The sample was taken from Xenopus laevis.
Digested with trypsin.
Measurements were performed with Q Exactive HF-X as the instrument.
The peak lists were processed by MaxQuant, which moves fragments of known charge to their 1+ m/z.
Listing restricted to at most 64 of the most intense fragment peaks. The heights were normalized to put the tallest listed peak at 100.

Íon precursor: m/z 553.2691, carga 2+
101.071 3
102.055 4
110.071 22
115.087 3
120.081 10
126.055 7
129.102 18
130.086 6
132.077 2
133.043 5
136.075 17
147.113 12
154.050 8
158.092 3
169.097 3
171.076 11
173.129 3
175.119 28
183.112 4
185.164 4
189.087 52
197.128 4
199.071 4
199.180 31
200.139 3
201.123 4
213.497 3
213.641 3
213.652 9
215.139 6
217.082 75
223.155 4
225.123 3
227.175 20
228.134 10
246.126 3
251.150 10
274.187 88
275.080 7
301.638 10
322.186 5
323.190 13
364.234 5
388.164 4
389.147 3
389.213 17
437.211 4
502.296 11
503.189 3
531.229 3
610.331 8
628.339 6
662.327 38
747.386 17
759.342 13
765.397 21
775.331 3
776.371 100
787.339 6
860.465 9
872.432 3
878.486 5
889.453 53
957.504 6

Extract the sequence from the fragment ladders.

Precursor (2+) at m/z 553.2691: neutral mass 1104.524 Da.

With water plus a proton (19.018) as the starting point, the y ladder from the C-terminus reads:
y1 175.119: +156.101 = R
y2 274.187: +99.068 = V
y3 389.213: +115.026 = D
y4 502.296: +113.083 = L/I
y5 662.327: +160.031 = C(+57.02)
y6 776.371: +114.044 = N
y7 889.453: +113.082 = L/I
Mass difference, last y ion to MH+: 216.08 = a gap (could be D + T, or E + S, in either order)

Reading, N- to C-terminus: [216.08]LNC[+57.0215]LDVR (unresolved stretches are given as masses). L is written for L/I.

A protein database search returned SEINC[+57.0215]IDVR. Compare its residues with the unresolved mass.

SE accounts for the 216.08 gap (calc. 216.075).
Peptide mass: 1104.523 Da (calculated).

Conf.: 0.99
Assignments: 776.37 y6 | 274.19 y2 | 217.08 b2 | 889.45 y7 | 189.09 a2 | 662.33 y5 | 175.12 y1 | 389.21 y3 | 759.34 y6-NH3 | 502.30 y4 | 228.13 internal-IN | 275.08 internal-NC[+57.0215] | 133.04 imm(C(cam)) | 388.16 internal-INC[+57.0215] | 102.06 imm(E) | 199.07 b2-H2O | 200.14 internal-IN-CO | 158.09 y1-NH3 | 503.19 internal-NC[+57.0215]ID | 389.15 internal-C[+57.0215]ID | 872.43 y7-NH3